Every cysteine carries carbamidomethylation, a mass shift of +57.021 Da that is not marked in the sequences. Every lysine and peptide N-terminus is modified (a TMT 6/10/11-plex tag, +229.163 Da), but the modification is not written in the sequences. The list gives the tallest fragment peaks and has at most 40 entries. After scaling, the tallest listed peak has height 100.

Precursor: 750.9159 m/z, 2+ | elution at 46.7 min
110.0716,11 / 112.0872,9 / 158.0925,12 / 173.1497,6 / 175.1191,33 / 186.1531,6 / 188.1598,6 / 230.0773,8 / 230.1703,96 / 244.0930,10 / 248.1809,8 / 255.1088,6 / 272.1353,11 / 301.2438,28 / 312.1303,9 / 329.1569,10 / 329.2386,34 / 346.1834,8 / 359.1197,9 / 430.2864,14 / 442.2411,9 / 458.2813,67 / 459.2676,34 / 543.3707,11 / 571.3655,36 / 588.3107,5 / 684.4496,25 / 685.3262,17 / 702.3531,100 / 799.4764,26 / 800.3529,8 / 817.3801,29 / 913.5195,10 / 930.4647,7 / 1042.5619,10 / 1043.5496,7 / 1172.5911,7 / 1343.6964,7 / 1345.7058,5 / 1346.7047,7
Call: VEILN(+0.98)NELGNR
Confidence: 0.99
Also possible: none found
PTMs: deamidation on N5
Elemental formula: C61[13C]4H110N17[15N]O22
Theoretical neutral mass: 1499.8147 Da
Bonds covered: 9 of 10
From protein: Endoplasmic reticulum chaperone BIP (Pfgrp, Q07615)
Residues: 50-60
Observed mass: 1499.817 Da
Order not shown by the fragments: G9-N10
Interpreted peaks:
175.1191 y1+ +R
346.1834 y3+ +GN
459.2676 y4+ +L
588.3107 y5+ +E
702.3531 y6+ +N
817.3801 y7+ +N(+0.98)
930.4647 y8+ +L
1043.5496 y9+ +I
1172.5911 y10+ +E
329.2386 b1+ +V
458.2813 b2+ +E
571.3655 b3+ +I
684.4496 b4+ +L
799.4764 b5+ +N(+0.98)
913.5195 b6+ +N
1042.5619 b7+ +E
158.0925 y1-NH3+
272.1353 y2-NH3+
329.1569 y3-NH3+
442.2411 y4-NH3+
685.3262 y6-NH3+
800.3529 y7-NH3+
301.2438 a1+
430.2864 a2+
543.3707 a3+
230.0773 int. N(+0.98)N
244.0930 int. NE
359.1197 int. N(+0.98)NE
112.0872 Imm-R-NH3
230.1703 intact tag

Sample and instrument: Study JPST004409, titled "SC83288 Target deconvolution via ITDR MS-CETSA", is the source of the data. The sample material stems from Plasmodium falciparum. The sample: run type: fraction series; material: live cells; treatment: SC83288 dose series and vehicle (DMSO); thermal challenge temperature: 37 °C; TMT channels: 10-point SC83288 concentration range and DMSO; fraction: 8. The proteins had been digested by trypsin. Measured on Q Exactive (HCD).